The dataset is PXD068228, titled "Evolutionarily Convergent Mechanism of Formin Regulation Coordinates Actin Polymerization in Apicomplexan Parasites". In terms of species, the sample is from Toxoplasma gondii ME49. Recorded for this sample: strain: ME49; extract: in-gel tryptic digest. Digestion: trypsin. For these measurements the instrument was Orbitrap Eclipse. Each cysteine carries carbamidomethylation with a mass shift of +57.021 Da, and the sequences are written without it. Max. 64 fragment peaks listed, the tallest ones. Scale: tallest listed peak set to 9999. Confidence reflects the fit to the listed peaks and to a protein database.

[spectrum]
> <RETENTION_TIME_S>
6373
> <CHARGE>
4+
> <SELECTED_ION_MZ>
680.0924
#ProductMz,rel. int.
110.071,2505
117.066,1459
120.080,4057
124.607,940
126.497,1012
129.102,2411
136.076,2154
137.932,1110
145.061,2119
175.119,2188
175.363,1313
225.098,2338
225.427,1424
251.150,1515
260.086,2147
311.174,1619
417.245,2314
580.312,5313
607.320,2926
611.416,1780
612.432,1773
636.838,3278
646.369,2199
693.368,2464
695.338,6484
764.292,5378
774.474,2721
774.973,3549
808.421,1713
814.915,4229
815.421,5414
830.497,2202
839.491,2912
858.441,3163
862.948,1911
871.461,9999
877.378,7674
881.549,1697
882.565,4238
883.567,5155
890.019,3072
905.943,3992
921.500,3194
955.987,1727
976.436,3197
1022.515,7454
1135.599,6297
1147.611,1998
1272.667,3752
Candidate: GSSDKECLVLNELHIDVLDYIER
Reliability: 99%
Lower-ranked matches: none
Mods: only the fixed ones
Error: +1.0 ppm
Cleavages seen: 15 of 22
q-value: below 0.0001
Precursor neutral mass: 2716.340 Da
Order not fixed by the main ion series: G1-S2, S3-C7, N11-E12, I21-E22
Fragment matches: imm H (110.071), a2 (117.066), imm Y (136.076), b2 (145.061), y1 (175.119), LH internal (251.150), y3 (417.245), y4 (580.312), y10++ (636.838), y11++ (693.368), y5 (695.338), b7 (764.292), y6 (808.421), y13++ (814.915), y13++ isotope (815.421), y21+++ (858.441), y14-NH3++ (862.948), y14++ (871.461), b8 (877.378), b16++ (905.943), b9 (976.436), y8 (1022.515), y9 (1135.599), y10 (1272.667)